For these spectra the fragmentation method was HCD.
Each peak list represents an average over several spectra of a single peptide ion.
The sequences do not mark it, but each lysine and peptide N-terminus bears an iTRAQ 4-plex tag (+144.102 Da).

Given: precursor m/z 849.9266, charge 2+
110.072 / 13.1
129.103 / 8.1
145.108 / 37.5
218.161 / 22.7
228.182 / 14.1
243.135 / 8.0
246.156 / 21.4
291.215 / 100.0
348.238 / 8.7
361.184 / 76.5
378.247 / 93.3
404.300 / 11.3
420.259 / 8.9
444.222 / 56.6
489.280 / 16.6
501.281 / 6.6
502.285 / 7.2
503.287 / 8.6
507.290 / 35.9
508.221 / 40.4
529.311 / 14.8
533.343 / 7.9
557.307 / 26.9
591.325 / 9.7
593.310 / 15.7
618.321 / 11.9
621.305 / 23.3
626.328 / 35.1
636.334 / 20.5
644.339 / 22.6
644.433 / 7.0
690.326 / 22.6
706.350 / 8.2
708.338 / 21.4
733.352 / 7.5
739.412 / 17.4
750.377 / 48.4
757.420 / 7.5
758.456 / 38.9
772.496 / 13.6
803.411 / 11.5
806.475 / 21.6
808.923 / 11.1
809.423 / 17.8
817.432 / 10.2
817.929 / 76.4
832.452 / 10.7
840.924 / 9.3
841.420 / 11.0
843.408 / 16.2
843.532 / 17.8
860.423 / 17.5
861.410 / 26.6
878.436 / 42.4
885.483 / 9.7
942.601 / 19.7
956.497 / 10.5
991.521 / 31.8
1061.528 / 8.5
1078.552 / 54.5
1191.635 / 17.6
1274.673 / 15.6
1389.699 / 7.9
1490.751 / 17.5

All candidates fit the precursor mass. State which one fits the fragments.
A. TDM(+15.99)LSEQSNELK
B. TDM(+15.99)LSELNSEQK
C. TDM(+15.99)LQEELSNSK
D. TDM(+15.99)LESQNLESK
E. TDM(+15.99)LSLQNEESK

The answer is E, TDM(+15.99)LSLQNEESK. Ion types: b and y; matched: 11 for A, 9 for B, 9 for C, 9 for D and 14 for E.

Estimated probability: 0.99
Identified fragments: 291.215 y1, 378.247 y2, 361.184 b2, 817.929 parent-CH4SO++, 444.222 b3-CH4SO, 1078.552 y8, 750.377 y5, 878.436 y6, 508.221 b3, 145.108 tag ion, 507.290 y3, 991.521 y7, 557.307 b4-CH4SO, 861.410 y6-NH3, 621.305 b4, 218.161 a1, 644.339 b5-CH4SO, 690.326 b5-H2O, 708.338 b5, 246.156 b1, 636.334 y4, 1191.635 y9, 860.423 y6-H2O, 489.280 y3-H2O, 593.310 a4, 1274.673 y10-CH4SO, 618.321 y4-H2O, 803.411 b6-H2O, 841.420 parent-NH3++, 885.483 b7-CH4SO, 840.924 parent-H2O++, 1061.528 y8-NH3, 1389.699 y11-CH4SO, 757.420 b6-CH4SO, 733.352 y5-NH3